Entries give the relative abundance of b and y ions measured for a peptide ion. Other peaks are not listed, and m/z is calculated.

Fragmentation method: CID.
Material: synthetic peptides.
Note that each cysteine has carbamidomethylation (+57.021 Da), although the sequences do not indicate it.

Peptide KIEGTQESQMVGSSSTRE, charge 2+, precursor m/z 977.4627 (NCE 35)
304.1616=10 [y2];
371.2289=50 [b3];
405.2092=20 [y3];
428.2504=20 [b4];
492.2412=70 [y4];
501.2485=20 [b9++];
529.2980=50 [b5];
541.2507=10 [y10++];
579.2733=130 [y5];
584.7668=30 [y11++];
616.3030=40 [b11++];
649.2881=40 [y12++];
657.3566=40 [b6];
666.3053=150 [y6];
688.3297=30 [b13++];
713.3174=20 [y13++];
723.3268=999 [y7];
763.8412=40 [y14++];
775.3618=80 [b15++];
786.3992=150 [b7];
792.3519=10 [y15++];
822.3952=350 [y8];
825.8856=30 [b16++];
856.8732=70 [y16++];
873.4312=90 [b8];
903.9362=430 [b17++];
913.4153=599 [y17++];
953.4357=310 [y9];
1001.4898=80 [b9];
1081.4943=110 [y10];
1132.5303=140 [b10];
1168.5262=440 [y11];
1231.5988=290 [b11];
1288.6201=70 [b12];
1297.5688=240 [y12];
1375.6522=40 [b13];
1425.6274=100 [y13];
1462.6842=20 [b14];
1526.6752=50 [y14];
1549.7163=20 [b15];
1583.6965=290 [y15];
1712.7391=120 [y16];
1825.8232=60 [y17]

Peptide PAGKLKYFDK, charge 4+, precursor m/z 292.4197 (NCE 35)
147.1128=120 [y1];
169.0972=130 [b2];
177.6104=70 [b4++];
199.1357=20 [b6+++];
205.1077=30 [y3++];
226.1186=140 [b3];
234.1525=30 [b5++];
253.4902=30 [b7+++];
262.1397=180 [y2];
271.8217=230 [y6+++];
286.6394=40 [y4++];
298.2000=40 [b6++];
302.5130=20 [b8+++];
314.5200=10 [y7+++];
333.5272=130 [y8+++];
340.8553=230 [b9+++];
350.6869=130 [y5++];
354.2136=60 [b4];
357.2062=999 [y9+++];
379.7316=40 [b7++];
407.2289=200 [y6++];
409.2082=140 [y3];
453.2658=90 [b8++];
471.2764=90 [y7++];
499.7871=50 [y8++];
572.2715=30 [y4]

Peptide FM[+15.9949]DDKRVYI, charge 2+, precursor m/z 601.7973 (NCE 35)
295.1652=330 [y2];
339.7185=60 [y5++];
394.2336=20 [y3];
397.2320=50 [y6++];
405.1842=50 [b6++];
410.1380=140 [b3];
454.7455=340 [y7++];
525.1650=370 [b4];
528.2631=380 [y8++];
536.2501=999 [b8++];
550.3348=210 [y4];
653.2599=30 [b5];
678.4297=739 [y5];
793.4567=250 [y6];
809.3610=70 [b6];
908.4836=669 [y7];
1071.4928=20 [b8]